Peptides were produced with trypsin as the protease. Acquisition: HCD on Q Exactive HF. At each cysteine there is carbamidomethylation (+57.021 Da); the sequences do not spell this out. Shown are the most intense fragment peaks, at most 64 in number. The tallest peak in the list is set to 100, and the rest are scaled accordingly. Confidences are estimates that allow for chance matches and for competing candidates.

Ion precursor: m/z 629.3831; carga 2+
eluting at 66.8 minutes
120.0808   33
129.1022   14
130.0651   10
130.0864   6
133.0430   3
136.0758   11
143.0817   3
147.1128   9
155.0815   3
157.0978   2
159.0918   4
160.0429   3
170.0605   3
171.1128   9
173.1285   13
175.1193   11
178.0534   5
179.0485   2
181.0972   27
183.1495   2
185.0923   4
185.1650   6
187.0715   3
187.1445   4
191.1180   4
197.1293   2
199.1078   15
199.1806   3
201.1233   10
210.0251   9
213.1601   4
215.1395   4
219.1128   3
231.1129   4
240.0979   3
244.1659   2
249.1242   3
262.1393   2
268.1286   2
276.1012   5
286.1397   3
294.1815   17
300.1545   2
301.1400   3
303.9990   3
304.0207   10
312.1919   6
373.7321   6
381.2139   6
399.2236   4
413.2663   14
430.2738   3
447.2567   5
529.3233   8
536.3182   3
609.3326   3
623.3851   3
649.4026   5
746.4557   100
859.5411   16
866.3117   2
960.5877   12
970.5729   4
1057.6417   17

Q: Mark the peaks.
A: 175.12 (y1), 536.32 (y4), 649.40 (y5), 746.46 (y6), 373.73 (y6²⁺), 859.54 (y7), 430.27 (y7²⁺), 960.59 (y8), 1057.64 (y9), 529.32 (y9²⁺), 201.12 (b2), 399.22 (b4), 381.21 (b4-H2O), 173.13 (a2), 157.10 (int(SP-CO)), 171.11 (int(PT-CO)), 181.10 (int(PT-H2O)), 185.09 (int(SP)), 187.14 (int(TL-CO)), 197.13 (int(TL-H2O)), 199.11 (int(PT)), 215.14 (int(TL)), 231.11 (int(TF-H2O)), 249.12 (int(TF)), 268.13 (int(SPT-H2O)), 286.14 (int(SPT)), 294.18 (int(PTL-H2O)), 312.19 (int(PTL)), 120.08 (Imm-F)

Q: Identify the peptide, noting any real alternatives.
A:
- ISPTLPITFLR (99%)

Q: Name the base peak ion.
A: At m/z 746.4557 the ion is y6, which denotes the last 6 residues (PITFLR), charge 1+.

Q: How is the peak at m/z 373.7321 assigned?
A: That peak, m/z 373.7321, is y6²⁺: the last 6 residues (PITFLR), charge 2+.